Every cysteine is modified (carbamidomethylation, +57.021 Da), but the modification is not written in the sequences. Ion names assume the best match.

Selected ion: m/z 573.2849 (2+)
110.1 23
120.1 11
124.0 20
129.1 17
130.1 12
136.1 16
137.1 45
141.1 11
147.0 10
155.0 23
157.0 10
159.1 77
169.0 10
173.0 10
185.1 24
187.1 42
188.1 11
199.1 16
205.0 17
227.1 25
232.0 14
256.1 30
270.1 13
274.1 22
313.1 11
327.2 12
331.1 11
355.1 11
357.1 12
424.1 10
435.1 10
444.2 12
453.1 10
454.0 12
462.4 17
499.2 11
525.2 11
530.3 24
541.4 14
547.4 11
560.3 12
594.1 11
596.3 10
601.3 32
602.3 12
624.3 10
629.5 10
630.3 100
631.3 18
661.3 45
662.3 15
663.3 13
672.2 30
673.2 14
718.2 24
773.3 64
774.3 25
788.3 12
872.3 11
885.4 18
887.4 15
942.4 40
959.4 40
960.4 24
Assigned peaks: 185.1 (y1 +R[Label:13C(6)15N(4)]), 530.3 (y4 +GQC), 601.3 (y5 +A), 672.2 (y6 +A), 773.3 (y7 +T), 872.3 (y8 +V), 959.4 (y9 +S), 187.1 (b2 +SV), 274.1 (b3 +S), 327.2 (y2-H2O), 942.4 (y9-NH3), 169.0 (b2-H2O), 256.1 (b3-H2O), 355.1 (b4-H2O), 159.1 (a2), 602.3 (y5 isotope), 774.3 (y7 isotope), 960.4 (y9 isotope)
Peptide call: SVSVTAAGQCR[Label:13C(6)15N(4)] (99%)
Chemical formula: C38[13C]6H78N12[15N]4O17S
Monoisotopic mass: 1144.5534 Da
Explained intensity: 40%
Bond coverage: 7 of 10
Protein: Huntingtin-interacting protein 1 (HIP1, O00291)
Observed mass: 1144.555 Da

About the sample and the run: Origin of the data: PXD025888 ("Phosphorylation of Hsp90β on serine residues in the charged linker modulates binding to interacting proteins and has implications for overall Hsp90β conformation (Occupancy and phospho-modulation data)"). Organism(s): Homo sapiens. Instrument: Orbitrap Fusion. Expect fragment mass errors of up to 0.5 m/z.